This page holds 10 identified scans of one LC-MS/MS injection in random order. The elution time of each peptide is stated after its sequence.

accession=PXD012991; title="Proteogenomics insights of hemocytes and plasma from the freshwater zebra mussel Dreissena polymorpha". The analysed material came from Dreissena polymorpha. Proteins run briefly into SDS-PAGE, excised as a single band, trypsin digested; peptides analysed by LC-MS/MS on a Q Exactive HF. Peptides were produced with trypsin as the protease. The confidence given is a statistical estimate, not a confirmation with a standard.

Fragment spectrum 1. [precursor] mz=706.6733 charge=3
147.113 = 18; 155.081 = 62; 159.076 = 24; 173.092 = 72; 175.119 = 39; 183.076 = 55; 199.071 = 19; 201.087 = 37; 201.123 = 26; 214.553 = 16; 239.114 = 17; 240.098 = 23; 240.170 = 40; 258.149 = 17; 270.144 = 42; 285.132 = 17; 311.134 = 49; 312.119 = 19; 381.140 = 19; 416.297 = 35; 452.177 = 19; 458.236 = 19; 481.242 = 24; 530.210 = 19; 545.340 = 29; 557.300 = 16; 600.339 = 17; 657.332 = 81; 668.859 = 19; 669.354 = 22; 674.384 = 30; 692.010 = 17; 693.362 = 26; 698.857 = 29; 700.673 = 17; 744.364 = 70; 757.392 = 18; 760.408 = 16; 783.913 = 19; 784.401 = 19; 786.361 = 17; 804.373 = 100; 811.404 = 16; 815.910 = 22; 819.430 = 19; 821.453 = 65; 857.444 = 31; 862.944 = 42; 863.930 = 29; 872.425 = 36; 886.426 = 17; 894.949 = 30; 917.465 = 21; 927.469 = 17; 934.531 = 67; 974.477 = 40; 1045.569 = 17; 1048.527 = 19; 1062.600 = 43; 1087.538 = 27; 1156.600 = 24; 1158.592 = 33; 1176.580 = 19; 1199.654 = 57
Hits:
1) EAESAM[Oxidation]FHHQLFEELRK (firm)
Annotation: 173.092 -> a2 | 934.531 -> y7 | 821.453 -> y6 | 1199.654 -> y9 | 183.076 -> b2-H2O | 1062.600 -> y8 | 862.944 -> y14-CH4SO++ | 201.087 -> b2 | 416.297 -> y3 | 674.384 -> y5 | 894.949 -> y14++ | 545.340 -> y4 | 815.910 -> y12++ | 669.354 -> y10++ 13C | 783.913 -> y12-CH4SO++ | 312.119 -> b3-H2O | 668.859 -> y10++ | 147.113 -> y1 | 700.673 -> precursor-H2O+++ | 1045.569 -> y8-NH3 | 600.339 -> y9++ | 886.426 -> y14-NH3++
Recorded at 41.6 min

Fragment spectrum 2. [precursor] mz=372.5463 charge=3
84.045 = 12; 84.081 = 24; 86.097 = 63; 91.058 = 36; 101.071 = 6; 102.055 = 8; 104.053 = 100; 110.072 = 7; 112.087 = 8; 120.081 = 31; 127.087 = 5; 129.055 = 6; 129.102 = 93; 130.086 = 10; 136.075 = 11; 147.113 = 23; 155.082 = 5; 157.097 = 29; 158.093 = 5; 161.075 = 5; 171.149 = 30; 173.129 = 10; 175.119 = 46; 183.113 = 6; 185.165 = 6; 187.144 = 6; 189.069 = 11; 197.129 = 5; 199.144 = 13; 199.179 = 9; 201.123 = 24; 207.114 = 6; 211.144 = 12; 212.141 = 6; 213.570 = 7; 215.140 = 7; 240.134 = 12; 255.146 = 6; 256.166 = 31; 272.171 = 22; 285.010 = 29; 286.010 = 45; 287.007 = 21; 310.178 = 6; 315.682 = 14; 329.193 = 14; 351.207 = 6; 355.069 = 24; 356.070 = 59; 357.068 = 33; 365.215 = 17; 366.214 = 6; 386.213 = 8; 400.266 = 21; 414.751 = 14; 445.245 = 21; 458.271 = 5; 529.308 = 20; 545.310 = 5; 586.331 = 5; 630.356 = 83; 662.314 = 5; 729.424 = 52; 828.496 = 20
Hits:
1) MGVVVTEKPR (firm)
Annotation: 104.053 -> imm. M | 630.356 -> y5 | 729.424 -> y6 | 175.119 -> y1 | 256.166 -> internal GVV | 84.081 -> imm. K-NH3 | 272.171 -> y2 | 400.266 -> y3 | 529.308 -> y4 | 828.496 -> y7 | 365.215 -> y6++ | 315.682 -> y5++ | 414.751 -> y7++ | 84.045 -> imm. E-H2O | 189.069 -> b2 | 112.087 -> imm. R-NH3 | 102.055 -> imm. E | 255.146 -> y2-NH3 | 158.093 -> y1-NH3 | 161.075 -> a2
Recorded at 26.5 min

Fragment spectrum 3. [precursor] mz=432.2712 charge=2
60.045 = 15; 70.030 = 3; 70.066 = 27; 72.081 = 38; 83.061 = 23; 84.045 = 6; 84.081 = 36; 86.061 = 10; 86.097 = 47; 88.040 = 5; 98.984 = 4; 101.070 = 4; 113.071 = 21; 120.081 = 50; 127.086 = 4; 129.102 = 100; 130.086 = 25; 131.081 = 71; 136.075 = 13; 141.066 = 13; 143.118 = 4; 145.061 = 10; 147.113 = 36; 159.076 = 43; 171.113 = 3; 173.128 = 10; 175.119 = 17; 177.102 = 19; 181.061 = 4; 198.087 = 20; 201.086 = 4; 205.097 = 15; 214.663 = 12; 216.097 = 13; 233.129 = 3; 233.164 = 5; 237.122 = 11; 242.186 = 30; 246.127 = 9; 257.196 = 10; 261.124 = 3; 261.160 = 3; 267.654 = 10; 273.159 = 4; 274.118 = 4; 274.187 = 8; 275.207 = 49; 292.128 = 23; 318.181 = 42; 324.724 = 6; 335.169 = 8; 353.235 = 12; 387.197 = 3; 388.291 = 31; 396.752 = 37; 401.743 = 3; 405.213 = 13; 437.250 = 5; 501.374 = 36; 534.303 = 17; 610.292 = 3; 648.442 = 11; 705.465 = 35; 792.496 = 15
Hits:
1) ASGFLLKK (firm)
Annotation: 129.102 -> y1-H2O | 131.081 -> a2 | 120.081 -> imm. F | 275.207 -> y2 | 86.097 -> imm. L/I | 159.076 -> b2 | 318.181 -> internal GFL | 396.752 -> y7++ | 501.374 -> y4 | 147.113 -> y1 | 84.081 -> imm. K-NH3 | 705.465 -> y6 | 388.291 -> y3 | 242.186 -> internal LK | 130.086 -> y1-NH3 | 292.128 -> internal SGF | 198.087 -> b3-H2O | 177.102 -> internal GF-CO | 792.496 -> y7 | 205.097 -> internal GF | 60.045 -> imm. S | 141.066 -> b2-H2O | 405.213 -> internal SGFL | 216.097 -> b3 | 353.235 -> y6++ | 648.442 -> y5 | 145.061 -> internal SG | 257.196 -> y2-H2O | 324.724 -> y5++ | 233.164 -> internal FL-CO | 274.118 -> internal SGF-H2O | 261.160 -> internal FL
Recorded at 28.9 min

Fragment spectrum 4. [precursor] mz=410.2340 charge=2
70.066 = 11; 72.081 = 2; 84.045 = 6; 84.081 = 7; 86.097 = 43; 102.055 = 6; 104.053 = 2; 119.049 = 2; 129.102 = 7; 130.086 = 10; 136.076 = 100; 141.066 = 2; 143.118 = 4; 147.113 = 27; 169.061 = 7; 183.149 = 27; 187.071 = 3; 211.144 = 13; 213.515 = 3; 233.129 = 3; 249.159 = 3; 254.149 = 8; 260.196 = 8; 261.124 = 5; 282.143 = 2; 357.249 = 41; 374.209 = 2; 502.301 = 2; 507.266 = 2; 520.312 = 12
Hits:
1) EGIYPIK (firm)
Annotation: 136.076 -> imm. Y | 86.097 -> imm. L/I | 357.249 -> y3 | 147.113 -> y1 | 183.149 -> internal PI-CO | 211.144 -> internal PI | 520.312 -> y4 | 70.066 -> imm. P | 130.086 -> y1-NH3 | 260.196 -> y2 | 84.081 -> imm. K-NH3 | 169.061 -> b2-H2O | 129.102 -> y1-H2O | 102.055 -> a1 | 84.045 -> imm. E-H2O | 261.124 -> internal YP | 187.071 -> b2 | 233.129 -> internal YP-CO | 502.301 -> y4-H2O | 282.143 -> b3-H2O | 374.209 -> internal IYP
Recorded at 41.5 min

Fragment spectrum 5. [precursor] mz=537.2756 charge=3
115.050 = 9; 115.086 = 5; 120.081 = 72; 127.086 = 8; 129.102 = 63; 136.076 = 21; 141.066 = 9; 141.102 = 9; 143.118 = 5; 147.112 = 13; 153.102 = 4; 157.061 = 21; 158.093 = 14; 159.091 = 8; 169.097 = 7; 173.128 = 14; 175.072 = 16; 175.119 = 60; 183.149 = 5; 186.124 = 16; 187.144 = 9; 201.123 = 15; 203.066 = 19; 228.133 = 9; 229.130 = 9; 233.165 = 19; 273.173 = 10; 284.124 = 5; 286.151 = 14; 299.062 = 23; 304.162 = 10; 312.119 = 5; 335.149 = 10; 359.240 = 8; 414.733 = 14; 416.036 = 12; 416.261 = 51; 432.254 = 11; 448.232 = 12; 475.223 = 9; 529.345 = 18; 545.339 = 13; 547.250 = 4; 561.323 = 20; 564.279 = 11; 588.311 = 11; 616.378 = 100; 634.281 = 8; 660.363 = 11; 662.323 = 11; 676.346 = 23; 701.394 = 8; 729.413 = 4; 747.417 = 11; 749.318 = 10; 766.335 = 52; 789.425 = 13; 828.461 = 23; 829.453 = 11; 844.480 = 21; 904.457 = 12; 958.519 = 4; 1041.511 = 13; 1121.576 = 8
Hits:
1) SDTGKYNPMSLGIAR (good)
Annotation: 616.378 -> y6 | 175.119 -> y1 | 766.335 -> b7 | 416.261 -> y4 | 136.076 -> imm. Y | 203.066 -> b2 | 529.345 -> y5 | 175.072 -> a2 | 186.124 -> internal GK | 201.123 -> internal SL | 173.128 -> internal SL-CO | 158.093 -> y1-NH3 | 747.417 -> y7 | 229.130 -> y2-NH3 | 634.281 -> b6-H2O | 1121.576 -> y10 | 359.240 -> y3 | 958.519 -> y9 | 729.413 -> y7-H2O
Recorded at 49.9 min

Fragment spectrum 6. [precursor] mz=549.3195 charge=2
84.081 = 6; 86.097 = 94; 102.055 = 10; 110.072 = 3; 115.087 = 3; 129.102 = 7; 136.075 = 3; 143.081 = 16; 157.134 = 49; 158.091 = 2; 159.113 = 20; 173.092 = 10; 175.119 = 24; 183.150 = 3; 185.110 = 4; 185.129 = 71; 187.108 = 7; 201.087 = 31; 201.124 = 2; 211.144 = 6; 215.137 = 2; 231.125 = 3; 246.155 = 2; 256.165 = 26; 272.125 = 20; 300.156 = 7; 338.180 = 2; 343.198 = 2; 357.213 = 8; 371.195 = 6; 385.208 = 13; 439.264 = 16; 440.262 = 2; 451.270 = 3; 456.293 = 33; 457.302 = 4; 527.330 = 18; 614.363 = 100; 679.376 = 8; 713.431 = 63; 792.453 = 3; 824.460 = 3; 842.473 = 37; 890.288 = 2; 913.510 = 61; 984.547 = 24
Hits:
1) IAAEVSAPLAR (firm)
Annotation: 614.363 -> y6 | 86.097 -> imm. L/I | 185.129 -> b2 | 713.431 -> y7 | 913.510 -> y9 | 157.134 -> a2 | 842.473 -> y8 | 456.293 -> y4 | 201.087 -> internal AE | 256.165 -> b3 | 175.119 -> y1 | 984.547 -> y10 | 272.125 -> internal AAE | 159.113 -> internal VS-CO | 527.330 -> y5 | 143.081 -> internal AA | 439.264 -> y4-NH3 | 385.208 -> b4 | 102.055 -> imm. E | 173.092 -> internal AE-CO | 357.213 -> a4 | 187.108 -> internal VS | 300.156 -> internal AEV | 371.195 -> internal AAEV | 211.144 -> internal PL | 115.087 -> internal AA-CO | 183.150 -> internal PL-CO | 824.460 -> y8-H2O | 158.091 -> y1-NH3 | 246.155 -> y2
Recorded at 43.5 min

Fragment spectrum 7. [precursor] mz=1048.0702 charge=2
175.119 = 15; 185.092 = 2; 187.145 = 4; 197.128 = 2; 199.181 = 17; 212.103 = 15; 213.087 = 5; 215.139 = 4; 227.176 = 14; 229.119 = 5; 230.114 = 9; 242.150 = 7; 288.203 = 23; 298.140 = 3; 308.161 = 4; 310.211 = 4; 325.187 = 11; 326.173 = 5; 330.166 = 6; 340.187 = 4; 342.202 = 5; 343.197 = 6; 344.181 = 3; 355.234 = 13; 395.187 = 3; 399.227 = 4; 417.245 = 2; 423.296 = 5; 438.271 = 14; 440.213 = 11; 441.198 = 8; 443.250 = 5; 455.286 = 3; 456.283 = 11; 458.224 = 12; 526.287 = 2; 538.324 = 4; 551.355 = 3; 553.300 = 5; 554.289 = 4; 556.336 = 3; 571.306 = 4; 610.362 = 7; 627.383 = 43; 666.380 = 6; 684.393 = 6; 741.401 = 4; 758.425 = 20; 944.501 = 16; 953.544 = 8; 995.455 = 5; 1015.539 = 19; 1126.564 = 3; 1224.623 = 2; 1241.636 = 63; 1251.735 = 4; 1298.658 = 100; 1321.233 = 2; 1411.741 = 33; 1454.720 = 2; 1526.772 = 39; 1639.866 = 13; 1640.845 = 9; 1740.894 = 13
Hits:
1) LIQTLDLGPEAWMPLEIR (firm)
Annotation: 1298.658 -> y11 | 1241.636 -> y10 | 627.383 -> y5 | 1526.772 -> y13 | 1411.741 -> y12 | 288.203 -> y2 | 758.425 -> y6 | 1015.539 -> y8 | 199.181 -> a2 | 944.501 -> y7 | 212.103 -> internal QT-H2O | 175.119 -> y1 | 438.271 -> b4-H2O | 227.176 -> b2 | 355.234 -> b3 | 1639.866 -> y14 | 1740.894 -> y15 | 458.224 -> internal QTLD | 456.283 -> b4 | 325.187 -> internal IQT-H2O | 230.114 -> internal QT | 242.150 -> internal IQ | 610.362 -> y5-NH3 | 343.197 -> internal IQT | 684.393 -> b6 | 666.380 -> b6-H2O | 330.166 -> internal TLD | 229.119 -> internal LD | 342.202 -> internal LDL | 443.250 -> internal TLDL | 741.401 -> y6-NH3 | 215.139 -> internal TL | 187.145 -> internal TL-CO | 399.227 -> internal LDLG | 340.187 -> internal PLE | 551.355 -> b5-H2O | 298.140 -> internal PEA | 1126.564 -> y9-H2O | 417.245 -> y3 | 197.128 -> internal TL-H2O
Recorded at 87.1 min

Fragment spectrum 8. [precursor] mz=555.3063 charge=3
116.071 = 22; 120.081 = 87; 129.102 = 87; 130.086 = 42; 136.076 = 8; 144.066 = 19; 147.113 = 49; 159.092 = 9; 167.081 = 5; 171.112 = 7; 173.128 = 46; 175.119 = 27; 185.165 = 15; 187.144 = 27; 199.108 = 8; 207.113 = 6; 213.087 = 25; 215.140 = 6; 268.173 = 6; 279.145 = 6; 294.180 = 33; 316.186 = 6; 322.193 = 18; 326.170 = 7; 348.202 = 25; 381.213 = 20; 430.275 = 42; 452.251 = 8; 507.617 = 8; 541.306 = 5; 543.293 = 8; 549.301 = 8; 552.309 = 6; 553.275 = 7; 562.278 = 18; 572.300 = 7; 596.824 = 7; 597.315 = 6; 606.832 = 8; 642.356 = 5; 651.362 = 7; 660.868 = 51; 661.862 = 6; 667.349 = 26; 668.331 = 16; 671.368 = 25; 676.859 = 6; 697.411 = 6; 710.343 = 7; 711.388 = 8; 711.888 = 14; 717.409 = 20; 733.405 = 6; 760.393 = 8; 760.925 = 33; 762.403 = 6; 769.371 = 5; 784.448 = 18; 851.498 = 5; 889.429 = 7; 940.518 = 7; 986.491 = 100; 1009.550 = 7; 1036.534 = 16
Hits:
1) [Acetyl]-TSIKRPGLTSEASFK (firm)
Annotation: 129.102 -> y1-H2O | 120.081 -> imm. F | 660.868 -> y12++ | 147.113 -> y1 | 130.086 -> y1-NH3 | 294.180 -> y2 | 760.925 -> y14++ | 187.144 -> internal LT-CO | 213.087 -> b2-H2O | 116.071 -> a1 | 381.213 -> y3 | 717.409 -> y13++ | 144.066 -> b1 | 668.331 -> y6 | 1036.534 -> y10 | 549.301 -> precursor-H2O+++ | 452.251 -> y4 | 507.617 -> y14+++ | 606.832 -> b11++ | 171.112 -> internal GL | 326.170 -> b3-H2O | 596.824 -> y11++ | 676.859 -> b13-H2O++ | 215.140 -> internal LT | 316.186 -> a3 | 769.371 -> y7 | 642.356 -> b12++
Recorded at 41.5 min

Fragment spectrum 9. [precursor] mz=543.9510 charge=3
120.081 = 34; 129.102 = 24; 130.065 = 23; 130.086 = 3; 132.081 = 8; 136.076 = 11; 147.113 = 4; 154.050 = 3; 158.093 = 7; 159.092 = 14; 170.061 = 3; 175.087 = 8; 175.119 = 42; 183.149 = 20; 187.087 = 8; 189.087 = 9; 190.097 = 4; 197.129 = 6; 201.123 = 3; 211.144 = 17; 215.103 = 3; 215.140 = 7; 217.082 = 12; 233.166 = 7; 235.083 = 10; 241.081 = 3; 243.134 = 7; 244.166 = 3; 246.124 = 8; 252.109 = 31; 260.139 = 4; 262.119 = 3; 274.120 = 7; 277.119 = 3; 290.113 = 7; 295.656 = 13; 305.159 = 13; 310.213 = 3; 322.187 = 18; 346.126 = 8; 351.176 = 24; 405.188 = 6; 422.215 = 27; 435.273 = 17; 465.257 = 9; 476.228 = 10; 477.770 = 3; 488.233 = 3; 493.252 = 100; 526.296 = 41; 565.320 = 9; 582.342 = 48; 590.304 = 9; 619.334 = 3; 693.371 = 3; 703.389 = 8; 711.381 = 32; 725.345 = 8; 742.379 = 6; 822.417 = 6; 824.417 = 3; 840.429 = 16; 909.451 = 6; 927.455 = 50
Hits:
1) NHVAAPISEEFIFR (firm)
Annotation: 493.252 -> b5 | 927.455 -> y7 | 582.342 -> y4 | 175.119 -> y1 | 120.081 -> imm. F | 711.381 -> y5 | 252.109 -> b2 | 422.215 -> b4 | 351.176 -> b3 | 183.149 -> internal PI-CO | 322.187 -> y2 | 435.273 -> y3 | 211.144 -> internal PI | 840.429 -> y6 | 305.159 -> y2-NH3 | 295.656 -> b6++ | 217.082 -> internal SE | 476.228 -> b5-NH3 | 235.083 -> b2-NH3 | 189.087 -> internal SE-CO | 465.257 -> a5 | 590.304 -> b6 | 346.126 -> internal SEE | 703.389 -> b7 | 158.093 -> y1-NH3 | 822.417 -> y6-H2O | 405.188 -> b4-NH3 | 909.451 -> y7-H2O | 693.371 -> y5-H2O | 201.123 -> internal IS | 277.119 -> internal EF
Recorded at 62.8 min

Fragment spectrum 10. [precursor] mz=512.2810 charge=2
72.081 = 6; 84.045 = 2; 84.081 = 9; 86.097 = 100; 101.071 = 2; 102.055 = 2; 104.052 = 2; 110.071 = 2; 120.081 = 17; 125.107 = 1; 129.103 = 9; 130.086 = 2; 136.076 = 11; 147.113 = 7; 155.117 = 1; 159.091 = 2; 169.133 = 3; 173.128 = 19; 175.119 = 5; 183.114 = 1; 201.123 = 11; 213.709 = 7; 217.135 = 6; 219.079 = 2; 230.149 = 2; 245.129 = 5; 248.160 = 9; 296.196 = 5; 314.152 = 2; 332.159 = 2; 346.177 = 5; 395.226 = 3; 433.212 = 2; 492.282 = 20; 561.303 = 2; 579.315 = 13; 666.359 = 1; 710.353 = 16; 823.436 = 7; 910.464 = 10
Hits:
1) LSIMSPFTK (firm)
Annotation: 86.097 -> imm. L/I | 492.282 -> y4 | 173.128 -> a2 | 120.081 -> imm. F | 710.353 -> y6 | 579.315 -> y5 | 201.123 -> b2 | 910.464 -> y8 | 248.160 -> y2 | 129.103 -> y1-H2O | 84.081 -> imm. K-NH3 | 147.113 -> y1 | 823.436 -> y7 | 217.135 -> internal PF-CO | 346.177 -> internal PFT | 245.129 -> internal PF | 296.196 -> b3-H2O | 395.226 -> y3 | 230.149 -> y2-H2O | 332.159 -> internal SPF | 104.052 -> imm. M | 130.086 -> y1-NH3 | 314.152 -> internal SPF-H2O | 219.079 -> internal MS | 561.303 -> y5-H2O | 183.114 -> b2-H2O
Recorded at 67.8 min